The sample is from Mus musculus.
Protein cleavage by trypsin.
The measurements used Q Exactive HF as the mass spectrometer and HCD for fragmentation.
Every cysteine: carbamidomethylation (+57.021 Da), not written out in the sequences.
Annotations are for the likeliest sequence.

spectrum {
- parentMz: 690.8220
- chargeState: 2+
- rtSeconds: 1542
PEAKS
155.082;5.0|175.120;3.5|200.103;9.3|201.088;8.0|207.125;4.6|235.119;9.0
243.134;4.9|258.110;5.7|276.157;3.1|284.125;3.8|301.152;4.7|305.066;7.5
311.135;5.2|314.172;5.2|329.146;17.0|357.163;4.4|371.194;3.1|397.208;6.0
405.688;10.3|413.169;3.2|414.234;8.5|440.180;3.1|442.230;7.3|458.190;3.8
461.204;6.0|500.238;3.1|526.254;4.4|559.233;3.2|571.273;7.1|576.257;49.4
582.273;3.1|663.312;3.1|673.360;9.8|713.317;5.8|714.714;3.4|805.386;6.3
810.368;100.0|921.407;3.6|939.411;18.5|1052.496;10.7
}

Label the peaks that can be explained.
810.368 = y7; 576.257 = y5; 939.411 = y8; 329.146 = b4; 1052.496 = y9; 405.688 = y7++; 200.103 = b3; 235.119 = int(PH); 414.234 = a5; 201.088 = int(AE); 442.230 = b5; 571.273 = b6; 805.386 = b8; 461.204 = y8-H2O++; 713.317 = y6; 258.110 = int(GAE); 311.135 = b4-H2O; 314.172 = int(AEL); 243.134 = int(EL); 301.152 = a4; 207.125 = int(PH-CO); 357.163 = y6++; 921.407 = y8-H2O; 175.120 = y1; 559.233 = y5-NH3; 371.194 = int(GAEL); 582.273 = y10-H2O++

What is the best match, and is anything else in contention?
AGAELEPHPCSGR (confidence 99%)

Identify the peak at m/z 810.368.
m/z 810.368 represents y7, namely the last 7 residues (PHPCSGR), charge 1+.

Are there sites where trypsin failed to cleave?
Missed sites: 0.

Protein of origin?
Hypocretin neuropeptide precursor (Hcrt, O55241), residues 100 to 112.

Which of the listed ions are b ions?
b3, b4, b5, b6 and b8.